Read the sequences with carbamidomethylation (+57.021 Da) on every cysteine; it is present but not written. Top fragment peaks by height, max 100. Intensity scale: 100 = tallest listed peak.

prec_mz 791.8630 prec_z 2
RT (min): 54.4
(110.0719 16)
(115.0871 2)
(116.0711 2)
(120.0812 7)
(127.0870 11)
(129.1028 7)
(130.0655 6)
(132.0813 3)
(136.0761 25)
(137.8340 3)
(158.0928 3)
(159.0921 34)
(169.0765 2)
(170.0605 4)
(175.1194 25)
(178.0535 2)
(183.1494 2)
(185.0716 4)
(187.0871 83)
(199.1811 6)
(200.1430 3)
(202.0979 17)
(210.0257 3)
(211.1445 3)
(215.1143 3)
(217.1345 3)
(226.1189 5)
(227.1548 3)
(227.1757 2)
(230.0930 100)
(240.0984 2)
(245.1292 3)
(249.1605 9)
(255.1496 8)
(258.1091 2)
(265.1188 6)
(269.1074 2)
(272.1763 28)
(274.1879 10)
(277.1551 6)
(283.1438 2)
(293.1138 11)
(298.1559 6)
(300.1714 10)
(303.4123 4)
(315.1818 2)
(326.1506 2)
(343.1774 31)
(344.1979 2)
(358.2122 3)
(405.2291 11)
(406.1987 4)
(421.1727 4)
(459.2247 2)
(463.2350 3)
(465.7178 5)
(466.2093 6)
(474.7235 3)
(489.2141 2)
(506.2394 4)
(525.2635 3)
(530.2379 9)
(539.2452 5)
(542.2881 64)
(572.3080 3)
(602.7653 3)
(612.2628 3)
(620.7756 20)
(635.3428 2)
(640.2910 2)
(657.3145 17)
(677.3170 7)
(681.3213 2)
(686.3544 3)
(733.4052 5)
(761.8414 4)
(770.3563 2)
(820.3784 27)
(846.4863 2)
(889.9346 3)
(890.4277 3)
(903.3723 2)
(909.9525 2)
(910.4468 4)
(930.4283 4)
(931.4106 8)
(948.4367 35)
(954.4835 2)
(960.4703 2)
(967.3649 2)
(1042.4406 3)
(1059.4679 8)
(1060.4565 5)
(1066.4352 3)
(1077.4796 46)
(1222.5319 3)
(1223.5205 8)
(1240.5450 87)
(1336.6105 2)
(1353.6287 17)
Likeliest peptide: (+43.01)-WIYEQYDHMVR, probability 75%; something else, probability 25%
Measured neutral mass: 1581.711 Da
Interpreted peaks:
175.1194 y1
274.1879 y2
405.2291 y3
542.2881 y4
657.3145 y5
820.3784 y6
948.4367 y7
474.7235 y7^2
1077.4796 y8
539.2452 y8^2
1240.5450 y9
620.7756 y9^2
1353.6287 y10
677.3170 y10^2
230.0930 b1
343.1774 b2
506.2394 b3
158.0928 y1-NH3
525.2635 y4-NH3
640.2910 y5-NH3
930.4283 y7-H2O
931.4106 y7-NH3
465.7178 y7-H2O^2
466.2093 y7-NH3^2
1059.4679 y8-H2O
1060.4565 y8-NH3
530.2379 y8-H2O^2
1222.5319 y9-H2O
1223.5205 y9-NH3
612.2628 y9-NH3^2
1336.6105 y10-NH3
202.0979 a1
315.1818 a2
240.0984 EQ-H2O internal
249.1605 IY-CO internal
258.1091 EQ internal
265.1188 YE-CO internal
269.1074 HM internal
277.1551 IY internal
293.1138 YE internal
406.1987 IYE internal
421.1727 YEQ internal
110.0719 immonium H
136.0761 immonium Y
159.0921 immonium W

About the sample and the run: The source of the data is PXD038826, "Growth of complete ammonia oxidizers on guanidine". The sample material stems from Candidatus Nitrospira inopinata. Enzyme: trypsin. The spectra come from Q Exactive HF, and fragmentation was by HCD.